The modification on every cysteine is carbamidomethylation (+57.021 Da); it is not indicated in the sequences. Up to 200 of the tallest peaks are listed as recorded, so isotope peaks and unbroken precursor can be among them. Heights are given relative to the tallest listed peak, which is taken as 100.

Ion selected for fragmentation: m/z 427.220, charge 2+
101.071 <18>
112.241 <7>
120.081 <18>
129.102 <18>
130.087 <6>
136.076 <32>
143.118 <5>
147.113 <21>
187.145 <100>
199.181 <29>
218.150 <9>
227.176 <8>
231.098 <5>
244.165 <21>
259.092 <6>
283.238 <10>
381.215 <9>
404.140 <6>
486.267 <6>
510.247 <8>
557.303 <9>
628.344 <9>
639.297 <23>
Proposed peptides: {"TIEEYAK": "99%"}
Formula: C38H60N8O14
Calculated monoisotopic mass: 852.4229 Da
Backbone bonds with an ion: 5 of 6
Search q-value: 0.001
Protein match: Alpha-1,4 glucan phosphorylase (glgP, S5ZNQ0)
Protein positions: 799-805
Measured neutral mass: 852.425 Da
Peak labels: y_1-H2O at 129.102 | y_1-NH3 at 130.087 | Imm-Y at 136.076 | y_1 at 147.113 | a_2 at 187.145 | y_2 at 218.150 | int(EE-CO) at 231.098 | int(EE) at 259.092 | y_3 at 381.215 | y_4 at 510.247 | y_5 at 639.297

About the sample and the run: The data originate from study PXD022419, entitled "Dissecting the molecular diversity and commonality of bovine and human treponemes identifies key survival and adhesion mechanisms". Conditions of this sample: organism: Treponema pedis; material: cell pellet. Proteins were digested with trypsin. Spectra from Q Exactive.